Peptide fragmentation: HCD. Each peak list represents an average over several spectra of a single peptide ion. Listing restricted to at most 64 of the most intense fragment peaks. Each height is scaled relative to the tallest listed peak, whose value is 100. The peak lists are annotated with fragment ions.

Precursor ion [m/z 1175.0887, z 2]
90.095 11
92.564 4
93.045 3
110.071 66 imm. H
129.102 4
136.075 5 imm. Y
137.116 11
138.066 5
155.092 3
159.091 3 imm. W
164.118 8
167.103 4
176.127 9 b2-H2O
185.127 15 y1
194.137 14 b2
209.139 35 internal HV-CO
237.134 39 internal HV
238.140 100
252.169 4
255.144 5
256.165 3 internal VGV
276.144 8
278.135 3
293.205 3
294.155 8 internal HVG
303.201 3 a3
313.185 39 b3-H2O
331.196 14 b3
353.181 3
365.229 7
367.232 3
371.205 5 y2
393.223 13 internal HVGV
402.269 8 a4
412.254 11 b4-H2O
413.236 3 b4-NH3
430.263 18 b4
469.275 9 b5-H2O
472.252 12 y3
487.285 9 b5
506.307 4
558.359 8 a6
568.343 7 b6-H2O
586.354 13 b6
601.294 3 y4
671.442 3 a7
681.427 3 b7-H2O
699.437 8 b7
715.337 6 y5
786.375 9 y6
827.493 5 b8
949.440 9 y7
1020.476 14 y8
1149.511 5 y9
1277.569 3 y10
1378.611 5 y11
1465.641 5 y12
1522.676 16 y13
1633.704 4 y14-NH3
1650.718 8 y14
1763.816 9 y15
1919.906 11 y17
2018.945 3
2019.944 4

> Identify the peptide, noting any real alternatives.
GK[+8.0142]HVGVLQGSTQEAYANETWR[+10.0083], very strong

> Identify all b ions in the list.
b2, b3, b4, b5, b6, b7 and b8.

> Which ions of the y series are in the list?
y1, y2, y3, y4, y5, y6, y7, y8, y9, y10, y11, y12, y13, y14, y15 and y17.